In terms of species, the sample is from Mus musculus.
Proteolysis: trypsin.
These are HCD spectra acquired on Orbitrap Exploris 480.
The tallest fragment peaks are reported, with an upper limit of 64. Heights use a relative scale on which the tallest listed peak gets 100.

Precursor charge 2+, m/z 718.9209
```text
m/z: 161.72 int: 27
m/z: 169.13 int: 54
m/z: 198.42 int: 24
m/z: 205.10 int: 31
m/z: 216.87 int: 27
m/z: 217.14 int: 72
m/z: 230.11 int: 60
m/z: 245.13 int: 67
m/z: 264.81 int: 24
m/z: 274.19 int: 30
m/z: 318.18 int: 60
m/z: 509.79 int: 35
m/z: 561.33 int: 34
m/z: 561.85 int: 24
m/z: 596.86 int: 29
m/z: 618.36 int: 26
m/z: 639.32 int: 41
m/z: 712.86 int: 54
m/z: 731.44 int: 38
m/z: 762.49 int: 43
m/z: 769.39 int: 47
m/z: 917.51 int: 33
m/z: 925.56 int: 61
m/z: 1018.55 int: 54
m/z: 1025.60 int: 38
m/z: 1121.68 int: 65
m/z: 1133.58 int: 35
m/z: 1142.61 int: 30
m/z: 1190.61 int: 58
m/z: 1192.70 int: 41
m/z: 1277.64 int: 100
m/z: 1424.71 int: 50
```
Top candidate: IMAPVYFILGGKK, good
Formula: C70H113N15O15S | Monoisotopic mass: 1435.8261 Da | Mass error: +0.8 ppm | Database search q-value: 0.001 | Precursor neutral mass: 1435.827 Da | Stretches of unproven order: I1-M2, P4-V5, F7-K13
Peak annotations: a2 (217.14), b2 (245.13), y10(2+) (561.33), y11(2+) (596.86), y7 (762.49), b8-H2O (917.51), y8 (925.56), y10 (1121.68), y11 (1192.70)
Probable second peptide in the scan: TQGFLALFSGDTGEIKSEVR, charge 3, m/z 719.04; its peaks: b2 (230.11), y2 (274.19), y5 (618.36), y9 (1018.55), y10 (1133.58), y11 (1190.61), y12 (1277.64), y13 (1424.71)